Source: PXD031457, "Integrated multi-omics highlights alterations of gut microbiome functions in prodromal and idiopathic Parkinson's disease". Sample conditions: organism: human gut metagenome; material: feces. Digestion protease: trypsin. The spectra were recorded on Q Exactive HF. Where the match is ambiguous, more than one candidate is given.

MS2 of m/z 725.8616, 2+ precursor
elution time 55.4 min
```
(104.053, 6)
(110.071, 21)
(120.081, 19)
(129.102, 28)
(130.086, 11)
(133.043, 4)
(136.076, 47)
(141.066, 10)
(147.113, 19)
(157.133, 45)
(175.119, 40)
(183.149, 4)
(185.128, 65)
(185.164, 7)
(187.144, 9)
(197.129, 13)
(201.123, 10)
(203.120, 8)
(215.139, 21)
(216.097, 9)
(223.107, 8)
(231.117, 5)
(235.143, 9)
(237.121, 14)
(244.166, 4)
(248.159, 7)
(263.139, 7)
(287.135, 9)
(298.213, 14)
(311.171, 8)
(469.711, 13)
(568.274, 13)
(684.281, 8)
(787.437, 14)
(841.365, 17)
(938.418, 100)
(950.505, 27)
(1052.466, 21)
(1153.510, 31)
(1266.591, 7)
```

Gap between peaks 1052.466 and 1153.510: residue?
The residue matching the gap of 101.044 is threonine (T), residue mass 101.048.

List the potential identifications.
ALLTNPDGTYTER [99%]

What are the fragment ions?
175.119 -> y1 +R; 568.274 -> y4 +YTE; 841.365 -> y7 +DGT; 938.418 -> y8 +P; 469.711 -> y8²⁺; 1052.466 -> y9 +N; 1153.510 -> y10 +T; 1266.591 -> y11 +L; 185.128 -> b2 +AL; 298.213 -> b3 +L; 287.135 -> y2-NH3; 157.133 -> a2; 187.144 -> int(LT-CO); 197.129 -> int(LT-H2O); 215.139 -> int(LT); 216.097 -> int(TN); 136.076 -> Y immonium

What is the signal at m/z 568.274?
Ion y4 is the peak at m/z 568.274: the last 4 residues (YTER), charge 1+.

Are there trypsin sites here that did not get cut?
It has none.